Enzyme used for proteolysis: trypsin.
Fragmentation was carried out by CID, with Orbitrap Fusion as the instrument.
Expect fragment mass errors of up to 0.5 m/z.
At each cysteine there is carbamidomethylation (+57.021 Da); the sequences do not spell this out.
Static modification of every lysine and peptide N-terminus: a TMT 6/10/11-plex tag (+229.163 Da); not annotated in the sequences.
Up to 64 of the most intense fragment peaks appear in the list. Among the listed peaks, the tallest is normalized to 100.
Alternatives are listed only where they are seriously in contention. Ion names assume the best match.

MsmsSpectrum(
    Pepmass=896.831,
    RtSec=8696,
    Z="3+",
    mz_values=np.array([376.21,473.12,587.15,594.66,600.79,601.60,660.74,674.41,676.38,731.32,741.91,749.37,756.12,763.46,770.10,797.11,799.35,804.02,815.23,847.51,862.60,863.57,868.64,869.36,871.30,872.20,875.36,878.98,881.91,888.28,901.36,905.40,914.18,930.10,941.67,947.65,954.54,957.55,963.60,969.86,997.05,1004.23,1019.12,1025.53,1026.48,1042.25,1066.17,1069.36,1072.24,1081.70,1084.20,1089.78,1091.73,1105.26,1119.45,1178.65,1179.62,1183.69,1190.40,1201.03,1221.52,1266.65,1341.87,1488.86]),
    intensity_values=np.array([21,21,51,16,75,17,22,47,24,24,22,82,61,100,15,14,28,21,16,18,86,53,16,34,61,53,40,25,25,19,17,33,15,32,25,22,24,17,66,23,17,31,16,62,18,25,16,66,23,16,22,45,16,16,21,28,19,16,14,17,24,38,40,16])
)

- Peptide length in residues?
  19 residues long.

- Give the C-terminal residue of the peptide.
  Arginine, i.e. R.

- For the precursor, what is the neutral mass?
  2687.471 Da, found by subtracting 1.00728 from the m/z and multiplying the difference by 3.

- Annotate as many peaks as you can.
  y6+	676.38
y7+	763.46
y8+	862.60
y10+	1091.73
y11+	1178.65
y12+	1341.87
y13+	1488.86
b4++	473.12
b7++	674.41
b8++	756.12
b11++	914.18
b15-H2O++	1084.20
y9+ or b12++	963.60
y11+ iso1	1179.62

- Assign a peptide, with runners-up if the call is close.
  {"KPFLQQFYSQTVSTASELR": 0.99}

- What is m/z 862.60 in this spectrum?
  m/z 862.60, ion y8+, the last 8 residues (VSTASELR), charge 1+.